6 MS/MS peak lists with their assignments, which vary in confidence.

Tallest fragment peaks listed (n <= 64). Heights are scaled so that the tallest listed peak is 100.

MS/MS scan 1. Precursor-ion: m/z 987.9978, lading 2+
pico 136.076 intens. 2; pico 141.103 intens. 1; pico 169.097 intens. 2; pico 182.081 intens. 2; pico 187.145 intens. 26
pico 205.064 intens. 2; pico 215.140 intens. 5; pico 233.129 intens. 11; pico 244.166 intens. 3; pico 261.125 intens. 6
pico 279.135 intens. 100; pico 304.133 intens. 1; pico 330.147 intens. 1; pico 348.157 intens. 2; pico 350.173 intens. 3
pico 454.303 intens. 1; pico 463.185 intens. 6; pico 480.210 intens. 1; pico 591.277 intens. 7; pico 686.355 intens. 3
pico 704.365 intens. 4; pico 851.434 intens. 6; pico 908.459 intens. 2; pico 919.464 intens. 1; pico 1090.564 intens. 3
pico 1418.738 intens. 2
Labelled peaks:
182.081  y1 +Y
279.135  y2 +P
350.173  y3 +A
215.140  b2 +TI
261.125  y2-H2O
187.145  a2
141.103  internal-AP-CO
169.097  internal-AP
205.064  internal-GM[Oxidation]
304.133  internal-GM[Oxidation]V
330.147  internal-PYS-H2O
348.157  internal-PYS
463.185  internal-PYSD
591.277  internal-PYSDK
704.365  internal-PYSDKL
136.076  imm Y
Likeliest peptide: TIPYSDKLFGM[Oxidation]VLGSAPY (prob. 60%)
Measured neutral mass: 1973.981 Da

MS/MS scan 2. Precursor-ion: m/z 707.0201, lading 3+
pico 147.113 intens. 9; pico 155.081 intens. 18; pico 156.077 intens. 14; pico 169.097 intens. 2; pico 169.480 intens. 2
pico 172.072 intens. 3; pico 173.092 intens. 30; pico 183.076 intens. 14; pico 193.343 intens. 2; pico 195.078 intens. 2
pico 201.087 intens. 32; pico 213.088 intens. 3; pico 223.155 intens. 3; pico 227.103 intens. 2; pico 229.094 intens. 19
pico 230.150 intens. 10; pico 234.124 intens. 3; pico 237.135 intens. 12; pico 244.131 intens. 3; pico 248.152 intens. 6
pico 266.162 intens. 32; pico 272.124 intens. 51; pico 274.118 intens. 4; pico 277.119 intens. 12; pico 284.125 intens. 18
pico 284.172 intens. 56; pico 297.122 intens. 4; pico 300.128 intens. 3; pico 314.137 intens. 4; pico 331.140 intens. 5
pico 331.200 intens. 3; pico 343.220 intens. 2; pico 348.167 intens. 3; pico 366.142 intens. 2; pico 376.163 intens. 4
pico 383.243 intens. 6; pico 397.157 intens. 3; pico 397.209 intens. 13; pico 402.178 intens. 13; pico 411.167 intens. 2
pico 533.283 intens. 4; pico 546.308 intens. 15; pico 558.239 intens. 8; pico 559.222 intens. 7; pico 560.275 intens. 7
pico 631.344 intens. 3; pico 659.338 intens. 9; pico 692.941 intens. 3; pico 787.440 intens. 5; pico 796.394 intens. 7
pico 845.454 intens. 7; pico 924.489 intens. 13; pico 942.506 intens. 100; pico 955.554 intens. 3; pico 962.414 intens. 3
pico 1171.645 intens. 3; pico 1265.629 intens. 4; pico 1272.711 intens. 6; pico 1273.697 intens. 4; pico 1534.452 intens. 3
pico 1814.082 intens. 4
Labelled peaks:
147.113  y1 +K
284.172  y2 +H
383.243  y3 +V
546.308  y4 +Y
845.454  y7 +GEL
942.506  y8 +P
1171.645  y10 +TK
1272.711  y11 +T
272.124  b3 +AAE
266.162  y2-H2O
924.489  y8-H2O
244.131  a3
155.081  internal-PG
172.072  internal-GN
173.092  internal-AE-CO
183.076  internal-AE-H2O
201.087  internal-AE
229.094  internal-GGN
230.150  internal-TK
237.135  internal-VH
277.119  internal-FE
284.125  internal-PGE
300.128  internal-AGGN
331.200  internal-TTK
376.163  internal-GGNF
397.209  internal-PGEL
560.275  internal-PGELY
659.338  internal-PGELYV
Likeliest peptide: AAEAGGNFETTKPGELYVHK (prob. 90%)
Monoisotopic mass: 2118.0382 Da
Measured neutral mass: 2118.038 Da

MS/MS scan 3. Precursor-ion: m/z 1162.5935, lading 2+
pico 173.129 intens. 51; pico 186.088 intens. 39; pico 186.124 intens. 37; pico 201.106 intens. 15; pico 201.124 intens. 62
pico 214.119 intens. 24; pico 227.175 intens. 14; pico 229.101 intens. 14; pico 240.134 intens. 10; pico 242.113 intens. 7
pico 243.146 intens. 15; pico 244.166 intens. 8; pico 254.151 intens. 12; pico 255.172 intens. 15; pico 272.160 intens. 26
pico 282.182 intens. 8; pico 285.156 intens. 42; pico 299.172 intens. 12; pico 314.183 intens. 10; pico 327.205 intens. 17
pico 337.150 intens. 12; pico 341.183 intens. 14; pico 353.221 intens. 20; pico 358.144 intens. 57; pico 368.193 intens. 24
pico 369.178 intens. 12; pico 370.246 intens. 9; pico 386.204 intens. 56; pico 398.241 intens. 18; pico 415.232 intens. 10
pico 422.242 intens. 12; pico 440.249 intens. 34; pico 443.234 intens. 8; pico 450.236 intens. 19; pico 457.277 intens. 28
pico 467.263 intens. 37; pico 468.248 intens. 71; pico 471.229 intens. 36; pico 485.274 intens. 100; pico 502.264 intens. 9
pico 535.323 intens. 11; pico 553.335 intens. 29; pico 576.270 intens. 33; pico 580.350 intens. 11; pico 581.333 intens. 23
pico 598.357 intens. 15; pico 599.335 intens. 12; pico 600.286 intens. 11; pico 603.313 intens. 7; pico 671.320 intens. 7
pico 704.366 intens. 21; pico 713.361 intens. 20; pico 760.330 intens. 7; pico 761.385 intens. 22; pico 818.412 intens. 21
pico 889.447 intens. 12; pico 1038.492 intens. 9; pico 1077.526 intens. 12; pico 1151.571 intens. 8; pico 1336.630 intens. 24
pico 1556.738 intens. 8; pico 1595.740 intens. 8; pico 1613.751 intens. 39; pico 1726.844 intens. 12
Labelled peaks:
576.270  y5
704.366  y6 +K
761.385  y7 +G
818.412  y8 +G
889.447  y9 +A
1077.526  y11 +ST
1556.738  y16
1613.751  y17 +G
1726.844  y18 +L
201.124  b2 +SL
272.160  b3 +A
386.204  b4 +N
485.274  b5 +V
598.357  b6 +I
1595.740  y17-H2O
254.151  b3-H2O
368.193  b4-H2O
369.178  b4-NH3
467.263  b5-H2O
468.248  b5-NH3
580.350  b6-H2O
581.333  b6-NH3
173.129  a2
244.166  a3
457.277  a5
186.088  internal-AN
186.124  internal-GK
201.106  internal-PM-CO
214.119  internal-NV
227.175  internal-IL
229.101  internal-PM
243.146  internal-GGK
285.156  internal-ANV
299.172  internal-LAN
314.183  internal-AGGK
327.205  internal-NVI
358.144  internal-PME
398.241  internal-LANV
471.229  internal-PMEI
Likeliest peptide: SLANVILGGYGTTSTAGGKPMEIS (prob. 99%)
Monoisotopic mass: 2323.1730 Da
Measured neutral mass: 2323.172 Da

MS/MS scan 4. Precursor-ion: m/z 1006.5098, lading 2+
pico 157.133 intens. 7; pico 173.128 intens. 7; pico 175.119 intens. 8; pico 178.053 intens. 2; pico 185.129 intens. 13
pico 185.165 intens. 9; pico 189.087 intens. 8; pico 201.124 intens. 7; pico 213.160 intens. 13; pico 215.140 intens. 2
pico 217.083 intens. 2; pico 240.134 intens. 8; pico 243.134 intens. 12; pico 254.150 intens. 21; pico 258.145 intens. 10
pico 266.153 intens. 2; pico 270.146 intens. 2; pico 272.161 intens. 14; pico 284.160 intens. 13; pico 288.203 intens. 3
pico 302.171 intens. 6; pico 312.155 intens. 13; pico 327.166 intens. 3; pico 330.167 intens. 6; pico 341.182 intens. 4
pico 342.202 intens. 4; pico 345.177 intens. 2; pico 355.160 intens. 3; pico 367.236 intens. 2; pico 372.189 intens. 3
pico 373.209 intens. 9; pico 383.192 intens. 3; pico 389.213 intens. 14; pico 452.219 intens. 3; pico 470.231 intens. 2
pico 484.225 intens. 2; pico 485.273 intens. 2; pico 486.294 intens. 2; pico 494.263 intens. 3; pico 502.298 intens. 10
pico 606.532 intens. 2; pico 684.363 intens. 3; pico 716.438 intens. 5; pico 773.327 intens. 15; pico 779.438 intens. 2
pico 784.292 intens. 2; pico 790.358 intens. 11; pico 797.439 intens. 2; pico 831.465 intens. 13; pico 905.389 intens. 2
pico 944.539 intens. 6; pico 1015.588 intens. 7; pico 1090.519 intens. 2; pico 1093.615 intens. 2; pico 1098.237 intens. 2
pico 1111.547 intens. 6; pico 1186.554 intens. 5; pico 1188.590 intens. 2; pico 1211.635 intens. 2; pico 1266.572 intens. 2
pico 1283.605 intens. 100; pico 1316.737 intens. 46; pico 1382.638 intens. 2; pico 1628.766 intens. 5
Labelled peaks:
175.119  y1 +R
790.358  y5
905.389  y6 +D
1186.554  y9 +PAI
1283.605  y10 +P
185.129  b2 +LA
272.161  b3 +S
484.225  y3-NH3
773.327  y5-NH3
1266.572  y10-NH3
254.150  b3-H2O
367.236  b4-H2O
157.133  a2
173.128  internal-SL-CO
189.087  internal-SE-CO
201.124  internal-SL
217.083  internal-SE
240.134  internal-EK-H2O
258.145  internal-EK
266.153  internal-PPA
312.155  internal-LSE-H2O
327.166  internal-SEK-H2O
330.167  internal-LSE
345.177  internal-SEK
494.263  internal-PPAID
Likeliest peptide: LASLSEKPPAIDW[Dioxidation]AYYR (prob. 40%)
Measured neutral mass: 2011.005 Da

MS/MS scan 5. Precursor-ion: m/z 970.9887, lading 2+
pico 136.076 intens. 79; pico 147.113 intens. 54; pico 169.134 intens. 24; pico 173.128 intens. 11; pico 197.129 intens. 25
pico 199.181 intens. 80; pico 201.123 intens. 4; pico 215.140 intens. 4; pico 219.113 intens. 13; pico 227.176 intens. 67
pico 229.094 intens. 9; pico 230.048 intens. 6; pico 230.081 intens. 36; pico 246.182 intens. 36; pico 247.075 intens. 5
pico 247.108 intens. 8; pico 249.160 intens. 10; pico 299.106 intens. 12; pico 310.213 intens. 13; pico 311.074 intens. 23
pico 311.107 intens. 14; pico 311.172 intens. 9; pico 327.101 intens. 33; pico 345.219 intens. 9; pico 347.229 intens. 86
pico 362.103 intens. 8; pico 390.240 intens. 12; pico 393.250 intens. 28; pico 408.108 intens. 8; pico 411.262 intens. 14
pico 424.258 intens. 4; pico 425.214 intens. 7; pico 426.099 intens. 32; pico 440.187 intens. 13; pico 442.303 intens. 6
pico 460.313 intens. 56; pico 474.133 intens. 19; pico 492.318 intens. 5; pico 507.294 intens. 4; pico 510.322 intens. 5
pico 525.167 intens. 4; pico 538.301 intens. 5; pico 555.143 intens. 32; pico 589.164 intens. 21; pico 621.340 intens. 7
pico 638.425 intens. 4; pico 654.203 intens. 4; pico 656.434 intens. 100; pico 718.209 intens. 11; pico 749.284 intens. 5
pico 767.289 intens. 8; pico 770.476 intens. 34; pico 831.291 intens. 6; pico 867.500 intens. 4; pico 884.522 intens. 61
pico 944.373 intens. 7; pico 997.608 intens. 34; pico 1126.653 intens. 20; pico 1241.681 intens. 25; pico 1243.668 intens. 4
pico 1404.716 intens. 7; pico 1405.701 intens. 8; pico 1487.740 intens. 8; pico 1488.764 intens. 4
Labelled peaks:
147.113  y1 +K
246.182  y2 +V
347.229  y3 +T
460.313  y4 +L
656.434  y6 +PV
770.476  y7 +N
884.522  y8 +N
997.608  y9 +I
1126.653  y10 +E
1241.681  y11 +D
621.340  y11++
1404.716  y12 +M[Dioxidation]
227.176  b2 +IL
390.240  b3 +Y
944.373  b7
442.303  y4-H2O
638.425  y6-H2O
867.500  y8-NH3
1487.740  y13-CH4SO
199.181  a2
169.134  internal-PV-CO
173.128  internal-TV-CO
197.129  internal-PV
201.123  internal-TV
215.140  internal-LT
229.094  internal-NN
310.213  internal-PVL
311.074  internal-M[Oxidation]M[Dioxidation]
311.107  internal-YM[Oxidation]
311.172  internal-NPV
408.108  internal-M[Dioxidation]DE
411.262  internal-PVLT
424.258  internal-NPVL
425.214  internal-NNPV
426.099  internal-M[Oxidation]M[Dioxidation]D
555.143  internal-M[Oxidation]M[Dioxidation]DE
589.164  internal-YM[Oxidation]M[Dioxidation]D
136.076  imm Y
Likeliest peptide: ILYM[Oxidation]M[Dioxidation]DEINNPVLTVK (prob. 90%)
Monoisotopic mass: 1939.9635 Da
Measured neutral mass: 1939.963 Da

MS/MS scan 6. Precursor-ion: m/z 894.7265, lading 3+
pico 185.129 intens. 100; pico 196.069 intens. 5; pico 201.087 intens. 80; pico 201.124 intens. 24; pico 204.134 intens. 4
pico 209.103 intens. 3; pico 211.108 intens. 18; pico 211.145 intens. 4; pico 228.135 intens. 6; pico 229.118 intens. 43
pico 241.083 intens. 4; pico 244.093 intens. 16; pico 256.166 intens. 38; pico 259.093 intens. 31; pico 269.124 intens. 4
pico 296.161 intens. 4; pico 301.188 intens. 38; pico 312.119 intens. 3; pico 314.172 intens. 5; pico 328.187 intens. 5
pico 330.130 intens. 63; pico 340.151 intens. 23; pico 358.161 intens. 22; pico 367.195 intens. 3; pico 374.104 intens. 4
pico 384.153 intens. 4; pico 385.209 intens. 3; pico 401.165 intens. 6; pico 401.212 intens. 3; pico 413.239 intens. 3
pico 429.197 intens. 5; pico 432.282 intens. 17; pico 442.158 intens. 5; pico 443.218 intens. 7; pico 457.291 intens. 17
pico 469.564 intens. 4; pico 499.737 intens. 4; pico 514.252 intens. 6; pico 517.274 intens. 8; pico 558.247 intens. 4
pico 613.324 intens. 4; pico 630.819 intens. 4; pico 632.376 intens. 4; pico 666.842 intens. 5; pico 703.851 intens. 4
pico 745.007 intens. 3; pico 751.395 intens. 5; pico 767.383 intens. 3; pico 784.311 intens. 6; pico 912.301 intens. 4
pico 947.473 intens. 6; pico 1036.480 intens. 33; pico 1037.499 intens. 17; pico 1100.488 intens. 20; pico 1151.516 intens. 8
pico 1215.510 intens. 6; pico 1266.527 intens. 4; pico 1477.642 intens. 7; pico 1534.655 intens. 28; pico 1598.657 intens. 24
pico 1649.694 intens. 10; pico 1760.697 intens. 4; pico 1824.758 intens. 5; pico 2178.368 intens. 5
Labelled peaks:
204.134  y2 +GK
301.188  y3 +P
457.291  y4 +R
751.395  y6 +FM[Oxidation]
1100.488  y9 +GEM[Dioxidation]
1215.510  y10 +D
1598.657  y14
185.129  b2 +AL
256.166  b3 +A
385.209  b4 +E
514.252  b5 +E
613.324  b6 +V
1151.516  y10-CH4SO
1477.642  y13-CH4SO
1534.655  y14-CH4SO
1649.694  y15-CH4SO
367.195  b4-H2O
269.124  internal-GPN
296.161  internal-LAE-H2O
312.119  internal-AEE-H2O
314.172  internal-LAE
328.187  internal-VEV
330.130  internal-AEE
340.151  internal-EEV-H2O
358.161  internal-EEV
384.153  internal-DGPN
429.197  internal-AEEV
442.158  internal-PNDD
443.218  internal-LAEE
Likeliest peptide: ALAEEVEVQDGPNDDGEM[Dioxidation]FM[Oxidation]RPGK (prob. 90%)
Monoisotopic mass: 2681.1585 Da
Measured neutral mass: 2681.158 Da

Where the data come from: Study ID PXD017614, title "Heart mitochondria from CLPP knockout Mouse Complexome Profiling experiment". The analysed material came from Mus musculus. The peptides come from proteins digested with trypsin. What were the spectra measured on? Q Exactive. Fragment m/z values are singly charged equivalents where a charge could be assigned, and as recorded otherwise.